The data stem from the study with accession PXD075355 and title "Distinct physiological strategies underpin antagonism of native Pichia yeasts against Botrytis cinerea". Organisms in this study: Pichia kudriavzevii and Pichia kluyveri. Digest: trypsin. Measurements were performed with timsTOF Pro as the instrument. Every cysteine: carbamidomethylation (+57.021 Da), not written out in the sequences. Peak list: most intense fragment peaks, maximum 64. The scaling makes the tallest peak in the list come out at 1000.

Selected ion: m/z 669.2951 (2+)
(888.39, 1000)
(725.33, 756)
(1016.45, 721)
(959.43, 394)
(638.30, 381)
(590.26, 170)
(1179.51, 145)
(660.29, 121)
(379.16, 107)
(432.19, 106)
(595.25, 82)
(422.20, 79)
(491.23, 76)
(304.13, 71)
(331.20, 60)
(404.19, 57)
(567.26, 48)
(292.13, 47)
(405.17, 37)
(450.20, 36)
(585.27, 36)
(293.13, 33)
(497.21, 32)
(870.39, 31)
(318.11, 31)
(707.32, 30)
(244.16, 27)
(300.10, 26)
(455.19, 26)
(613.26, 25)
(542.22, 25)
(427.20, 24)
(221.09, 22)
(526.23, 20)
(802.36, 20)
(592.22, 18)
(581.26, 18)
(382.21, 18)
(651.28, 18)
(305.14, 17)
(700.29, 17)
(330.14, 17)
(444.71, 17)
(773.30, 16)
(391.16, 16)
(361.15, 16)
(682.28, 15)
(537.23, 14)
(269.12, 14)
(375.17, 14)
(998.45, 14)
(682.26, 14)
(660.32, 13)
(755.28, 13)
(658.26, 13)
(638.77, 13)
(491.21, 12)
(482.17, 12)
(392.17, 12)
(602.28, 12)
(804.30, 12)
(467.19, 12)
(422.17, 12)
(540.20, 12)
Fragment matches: 331.20 (y3), 491.23 (y4), 638.30 (y5), 725.33 (y6), 888.39 (y7), 959.43 (y8), 1016.45 (y9), 1179.51 (y10), 590.26 (y10²⁺), 379.16 (b4), 450.20 (b5), 613.26 (b6), 700.29 (b7), 707.32 (y6-H2O), 870.39 (y7-H2O), 998.45 (y9-H2O), 581.26 (y10-H2O²⁺), 304.13 (b3-H2O), 361.15 (b4-H2O), 432.19 (b5-H2O), 595.25 (b6-H2O), 682.28 (b7-H2O), 422.20 (a5), 585.27 (a6), 660.29 (prec-H2O²⁺), 292.13 (int YGA), 455.19 (int YGAY), 482.17 (int SFCS)
Sequence: GTYGAYSFCSPK
Certainty: near certain
Formula: C60H84N14O19S
Bond coverage: 8 of 11
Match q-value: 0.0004
Protein: 1,3-beta-glucanosyltransferase (DAPK24_008870, A0AAV5QZ86)
Position in protein: 414-425
Taxon: Pichia kluyveri
Order not shown by the fragments: G1-T2, S10-K12